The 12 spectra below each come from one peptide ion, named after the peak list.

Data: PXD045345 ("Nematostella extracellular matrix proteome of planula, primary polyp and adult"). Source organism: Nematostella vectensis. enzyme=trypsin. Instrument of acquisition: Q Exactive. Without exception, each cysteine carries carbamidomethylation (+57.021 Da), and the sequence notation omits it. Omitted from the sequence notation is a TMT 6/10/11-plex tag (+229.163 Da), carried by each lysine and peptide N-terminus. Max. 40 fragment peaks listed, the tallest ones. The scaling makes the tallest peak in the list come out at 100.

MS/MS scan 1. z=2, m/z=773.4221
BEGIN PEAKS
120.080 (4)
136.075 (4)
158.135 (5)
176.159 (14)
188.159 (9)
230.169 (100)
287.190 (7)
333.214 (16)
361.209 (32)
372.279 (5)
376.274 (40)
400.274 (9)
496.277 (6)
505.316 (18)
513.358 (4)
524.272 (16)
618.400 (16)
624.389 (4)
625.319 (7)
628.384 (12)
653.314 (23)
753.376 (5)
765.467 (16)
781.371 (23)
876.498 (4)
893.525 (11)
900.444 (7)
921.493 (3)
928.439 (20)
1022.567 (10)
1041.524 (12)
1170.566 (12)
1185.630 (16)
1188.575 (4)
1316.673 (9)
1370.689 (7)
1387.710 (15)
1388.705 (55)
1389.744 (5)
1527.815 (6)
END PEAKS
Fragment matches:
mz,ion
376.27,y_1
505.32,y_2
618.40,y_3
765.47,y_4
893.53,y_5
1022.57,y_6
1185.63,y_7
361.21,b_1
524.27,b_2
653.31,b_3
781.37,b_4
928.44,b_5
1041.52,b_6
1170.57,b_7
876.50,y_5-17
333.21,a_1
496.28,a_2
625.32,a_3
753.38,a_4
900.44,a_5
120.08,Imm-F
136.08,Imm-Y
230.17,tag ion
Proposed peptide: MYEQFLEK - secure

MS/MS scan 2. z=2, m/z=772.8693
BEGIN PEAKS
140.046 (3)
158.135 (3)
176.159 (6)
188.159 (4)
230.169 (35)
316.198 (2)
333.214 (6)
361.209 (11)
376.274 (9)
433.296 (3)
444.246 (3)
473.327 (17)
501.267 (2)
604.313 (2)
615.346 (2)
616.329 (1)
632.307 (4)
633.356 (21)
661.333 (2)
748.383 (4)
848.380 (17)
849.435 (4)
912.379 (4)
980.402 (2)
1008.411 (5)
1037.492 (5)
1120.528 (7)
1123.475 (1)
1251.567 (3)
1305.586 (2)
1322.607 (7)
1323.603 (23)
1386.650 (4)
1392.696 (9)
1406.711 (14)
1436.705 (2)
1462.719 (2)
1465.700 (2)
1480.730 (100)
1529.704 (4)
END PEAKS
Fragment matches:
mz,ion
376.27,y_1
473.33,y_2
633.36,y_3
748.38,y_4
849.44,y_5
1037.49,y_7
361.21,b_1
912.38,b_6
615.35,y_3-18
616.33,y_3-17
1120.53,y_8-64
444.25,b_2-64
501.27,b_3-64
632.31,b_4-64
848.38,b_6-64
1008.41,b_7-64
333.21,a_1
230.17,tag ion
Proposed peptide: MM(ox)GMTDCPK - probable

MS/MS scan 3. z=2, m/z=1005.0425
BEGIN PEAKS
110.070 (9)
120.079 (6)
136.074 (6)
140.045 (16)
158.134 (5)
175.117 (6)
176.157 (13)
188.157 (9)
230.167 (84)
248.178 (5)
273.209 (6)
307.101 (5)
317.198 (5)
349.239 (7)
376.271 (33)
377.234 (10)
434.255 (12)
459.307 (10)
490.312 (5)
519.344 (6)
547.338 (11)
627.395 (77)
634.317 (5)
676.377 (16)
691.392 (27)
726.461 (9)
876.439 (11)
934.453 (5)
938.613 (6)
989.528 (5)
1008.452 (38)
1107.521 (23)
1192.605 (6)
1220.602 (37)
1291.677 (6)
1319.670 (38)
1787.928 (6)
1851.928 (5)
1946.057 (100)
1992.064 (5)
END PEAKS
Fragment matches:
mz,ion
376.27,y_1
490.31,y_2
317.20,b_1
634.32,b_4
876.44,b_6
989.53,b_7
230.17,tag ion
Proposed peptide: STESLEIAMSQLNK - probable

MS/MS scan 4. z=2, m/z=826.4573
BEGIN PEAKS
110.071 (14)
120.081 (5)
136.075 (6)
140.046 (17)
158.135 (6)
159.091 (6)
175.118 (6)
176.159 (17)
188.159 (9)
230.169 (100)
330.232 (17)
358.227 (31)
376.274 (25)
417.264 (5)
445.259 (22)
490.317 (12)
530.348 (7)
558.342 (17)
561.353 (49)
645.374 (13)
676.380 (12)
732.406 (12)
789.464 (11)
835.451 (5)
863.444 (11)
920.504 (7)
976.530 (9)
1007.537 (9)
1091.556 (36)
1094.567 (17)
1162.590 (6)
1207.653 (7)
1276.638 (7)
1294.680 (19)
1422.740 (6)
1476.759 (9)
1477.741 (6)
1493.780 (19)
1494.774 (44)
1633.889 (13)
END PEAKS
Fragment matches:
mz,ion
376.27,y_1
490.32,y_2
561.35,y_3
676.38,y_4
789.46,y_5
920.50,y_6
1007.54,y_7
1094.57,y_8
1207.65,y_9
1294.68,y_10
358.23,b_1
445.26,b_2
558.34,b_3
645.37,b_4
732.41,b_5
863.44,b_6
976.53,b_7
1091.56,b_8
1162.59,b_9
1276.64,b_10
330.23,a_1
417.26,a_2
530.35,a_3
835.45,a_6
230.17,tag ion
Proposed peptide: QSLSSMLDANK - secure

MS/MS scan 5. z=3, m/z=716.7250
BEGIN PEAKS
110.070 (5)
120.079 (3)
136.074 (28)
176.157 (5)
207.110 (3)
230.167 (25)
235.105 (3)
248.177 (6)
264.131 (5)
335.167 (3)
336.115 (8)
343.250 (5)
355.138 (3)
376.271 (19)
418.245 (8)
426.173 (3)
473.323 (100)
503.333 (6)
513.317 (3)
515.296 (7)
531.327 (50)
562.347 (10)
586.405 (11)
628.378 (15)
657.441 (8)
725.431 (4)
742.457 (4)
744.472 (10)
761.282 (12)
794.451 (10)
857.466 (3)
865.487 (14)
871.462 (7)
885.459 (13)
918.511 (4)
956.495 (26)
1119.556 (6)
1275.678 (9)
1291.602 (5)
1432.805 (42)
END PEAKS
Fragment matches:
mz,ion
376.27,y_1
473.32,y_2
586.41,y_3
657.44,y_4
744.47,y_5
418.25,b_2
531.33,b_3
628.38,b_4
725.43,b_5
885.46,b_6
956.50,b_7
1119.56,b_8
1291.60,b_10
513.32,b_3-18
503.33,a_3
857.47,a_6
207.11,int AY-28
235.11,int AY
336.12,int YGD
355.14,int PPC
426.17,int PPCA
136.07,Imm-Y
230.17,tag ion
Proposed peptide: TSLPPCAYGDLSALPK - secure

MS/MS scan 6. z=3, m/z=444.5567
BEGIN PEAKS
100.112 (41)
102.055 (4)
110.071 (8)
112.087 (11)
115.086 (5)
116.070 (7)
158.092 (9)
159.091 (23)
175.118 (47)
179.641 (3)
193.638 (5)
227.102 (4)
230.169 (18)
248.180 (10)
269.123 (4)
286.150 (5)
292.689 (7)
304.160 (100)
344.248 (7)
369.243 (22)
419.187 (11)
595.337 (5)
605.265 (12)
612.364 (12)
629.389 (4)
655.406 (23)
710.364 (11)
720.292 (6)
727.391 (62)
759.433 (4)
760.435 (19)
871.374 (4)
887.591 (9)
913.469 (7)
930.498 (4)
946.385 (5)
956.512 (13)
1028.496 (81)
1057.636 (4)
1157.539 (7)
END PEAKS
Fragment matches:
mz,ion
175.12,y_1
304.16,y_2
419.19,y_3
605.27,y_4
720.29,y_5
946.39,y_7
193.64,b_1^2+
612.36,b_3
727.39,b_4
913.47,b_5
1028.50,b_6
1157.54,b_7
158.09,y_1-17
286.15,y_2-18
595.34,b_3-17
710.36,b_4-17
227.10,int PE
102.06,Imm-E
112.09,Imm-R-17
159.09,Imm-W
230.17,tag ion
Proposed peptide: RPEDWDER - secure

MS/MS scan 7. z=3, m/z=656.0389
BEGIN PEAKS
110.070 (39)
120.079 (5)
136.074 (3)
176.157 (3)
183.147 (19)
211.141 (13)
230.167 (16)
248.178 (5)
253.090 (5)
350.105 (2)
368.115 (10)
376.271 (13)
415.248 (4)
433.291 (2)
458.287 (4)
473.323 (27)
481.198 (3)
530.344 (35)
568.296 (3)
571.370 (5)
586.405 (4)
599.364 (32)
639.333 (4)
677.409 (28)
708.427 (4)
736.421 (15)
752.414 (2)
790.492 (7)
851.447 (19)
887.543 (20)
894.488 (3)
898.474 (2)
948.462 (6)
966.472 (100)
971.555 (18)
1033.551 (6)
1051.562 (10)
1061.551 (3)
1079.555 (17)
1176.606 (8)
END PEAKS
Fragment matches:
mz,ion
376.27,y_1
473.32,y_2
530.34,y_3
677.41,y_4
790.49,y_5
887.54,y_6
415.25,b_2
599.36,b_4
736.42,b_5
851.45,b_6
966.47,b_7
1079.56,b_8
1176.61,b_9
948.46,b_7-18
1061.55,b_8-18
458.29,a_3
571.37,a_4
708.43,a_5
1051.56,a_8
183.15,int LP-28
211.14,int LP
253.09,int HD
368.12,int HDD
481.20,int LHDD
110.07,Imm-H
120.08,Imm-F
230.17,tag ion
Proposed peptide: ANALHDDLPLFGPK - secure

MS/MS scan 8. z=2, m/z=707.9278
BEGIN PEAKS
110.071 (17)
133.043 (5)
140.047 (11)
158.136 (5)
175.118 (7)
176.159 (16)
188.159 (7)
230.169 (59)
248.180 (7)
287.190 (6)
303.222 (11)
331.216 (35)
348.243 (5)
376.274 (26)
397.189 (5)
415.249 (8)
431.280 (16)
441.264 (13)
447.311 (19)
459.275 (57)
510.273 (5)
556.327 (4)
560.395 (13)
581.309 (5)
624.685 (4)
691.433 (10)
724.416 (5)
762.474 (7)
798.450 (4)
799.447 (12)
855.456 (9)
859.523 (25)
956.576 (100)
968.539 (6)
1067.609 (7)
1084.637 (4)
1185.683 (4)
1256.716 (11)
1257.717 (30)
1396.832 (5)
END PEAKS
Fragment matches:
mz,ion
376.27,y_1
447.31,y_2
560.40,y_3
691.43,y_4
762.47,y_5
859.52,y_6
956.58,y_7
1084.64,y_8
331.22,b_1
459.28,b_2
556.33,b_3
724.42,b_5
855.46,b_6
968.54,b_7
1067.61,y_8-17
441.26,b_2-18
303.22,a_1
431.28,a_2
397.19,int PPAM
510.27,int PPAML
581.31,int PPAMLA
230.17,tag ion
Proposed peptide: TQPPAMLAK - secure

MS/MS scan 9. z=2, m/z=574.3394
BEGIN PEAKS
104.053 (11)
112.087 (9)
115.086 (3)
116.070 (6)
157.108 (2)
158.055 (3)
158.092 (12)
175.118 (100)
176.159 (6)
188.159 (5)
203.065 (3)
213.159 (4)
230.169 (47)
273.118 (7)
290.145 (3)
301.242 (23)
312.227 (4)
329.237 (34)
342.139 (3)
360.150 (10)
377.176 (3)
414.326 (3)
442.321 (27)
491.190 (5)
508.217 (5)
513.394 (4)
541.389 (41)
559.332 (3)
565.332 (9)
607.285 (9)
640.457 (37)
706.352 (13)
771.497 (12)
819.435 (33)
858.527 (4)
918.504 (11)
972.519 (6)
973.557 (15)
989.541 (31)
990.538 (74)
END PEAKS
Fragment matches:
mz,ion
175.12,y_1
290.15,y_2
377.18,y_3
508.22,y_4
607.29,y_5
706.35,y_6
819.44,y_7
329.24,b_1
442.32,b_2
541.39,b_3
640.46,b_4
771.50,b_5
858.53,b_6
973.56,b_7
157.11,y_1-18
158.09,y_1-17
273.12,y_2-17
360.15,y_3-17
491.19,y_4-17
301.24,a_1
414.33,a_2
513.39,a_3
565.33,parent-18^2+
203.07,int SD
213.16,int LV
312.23,int LVV
104.05,Imm-M
112.09,Imm-R-17
230.17,tag ion
Proposed peptide: VLVVMSDR - secure

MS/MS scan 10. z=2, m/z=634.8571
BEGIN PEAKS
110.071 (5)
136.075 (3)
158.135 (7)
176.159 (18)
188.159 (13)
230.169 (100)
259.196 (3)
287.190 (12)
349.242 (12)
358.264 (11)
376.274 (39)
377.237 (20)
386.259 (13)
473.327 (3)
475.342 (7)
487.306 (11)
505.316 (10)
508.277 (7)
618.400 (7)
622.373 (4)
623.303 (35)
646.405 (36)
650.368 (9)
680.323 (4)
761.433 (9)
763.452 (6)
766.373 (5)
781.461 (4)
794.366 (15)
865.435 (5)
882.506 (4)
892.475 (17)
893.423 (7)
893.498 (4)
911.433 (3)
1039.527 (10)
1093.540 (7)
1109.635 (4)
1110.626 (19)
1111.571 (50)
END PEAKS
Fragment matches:
mz,ion
376.27,y_1
475.34,y_2
646.41,y_4
761.43,y_5
892.48,y_6
377.24,b_1
508.28,b_2
623.30,b_3
680.32,b_4
794.37,b_5
358.26,y_1-18
349.24,a_1
766.37,a_5
230.17,tag ion
Proposed peptide: FMDGNVK - secure

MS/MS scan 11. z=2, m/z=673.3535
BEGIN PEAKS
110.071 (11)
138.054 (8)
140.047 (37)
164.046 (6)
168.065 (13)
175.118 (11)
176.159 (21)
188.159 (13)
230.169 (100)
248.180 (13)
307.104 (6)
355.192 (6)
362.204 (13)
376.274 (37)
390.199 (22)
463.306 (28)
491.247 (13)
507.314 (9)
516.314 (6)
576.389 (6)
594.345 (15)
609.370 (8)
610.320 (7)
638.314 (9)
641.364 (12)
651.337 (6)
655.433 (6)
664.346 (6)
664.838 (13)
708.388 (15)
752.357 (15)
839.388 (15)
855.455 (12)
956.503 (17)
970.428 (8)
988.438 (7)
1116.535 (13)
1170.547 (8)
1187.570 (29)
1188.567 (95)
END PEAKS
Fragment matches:
mz,ion
376.27,y_1
507.31,y_2
594.35,y_3
708.39,y_4
855.46,y_5
956.50,y_6
390.20,b_1
491.25,b_2
638.31,b_3
752.36,b_4
839.39,b_5
970.43,b_6
362.20,a_1
610.32,a_3
664.35,parent-18^2+
664.84,parent-17^2+
230.17,tag ion
Proposed peptide: CTFNSMK - secure

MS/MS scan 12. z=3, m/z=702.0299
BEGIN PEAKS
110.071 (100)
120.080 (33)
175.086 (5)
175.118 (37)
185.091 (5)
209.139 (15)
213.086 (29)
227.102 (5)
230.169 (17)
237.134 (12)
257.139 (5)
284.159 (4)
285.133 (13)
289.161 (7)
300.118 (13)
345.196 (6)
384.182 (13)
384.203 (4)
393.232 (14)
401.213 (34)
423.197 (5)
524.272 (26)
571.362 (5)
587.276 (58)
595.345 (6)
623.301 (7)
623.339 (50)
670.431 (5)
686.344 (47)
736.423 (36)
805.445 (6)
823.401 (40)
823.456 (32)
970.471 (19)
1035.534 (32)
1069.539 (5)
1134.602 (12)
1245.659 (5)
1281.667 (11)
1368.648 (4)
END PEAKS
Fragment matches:
mz,ion
175.12,y_1
401.21,y_3
587.28,y_5
686.34,y_6
823.40,y_7
970.47,y_8
1069.54,y_9
1368.65,y_12
393.23,b_1
524.27,b_2
623.34,b_3
736.42,b_4
823.46,b_5
1035.53,b_7
1134.60,b_8
1281.67,b_9
384.18,y_3-17
285.13,y_5-18^2+
805.45,b_5-18
595.35,a_3
185.09,int SP
209.14,int HV-28
213.09,int PD
227.10,int EP
237.13,int HV
300.12,int SPD
384.20,int VFH
423.20,int HVGE
110.07,Imm-H
120.08,Imm-F
230.17,tag ion
Proposed peptide: YMVISPDVFHVGEPER - secure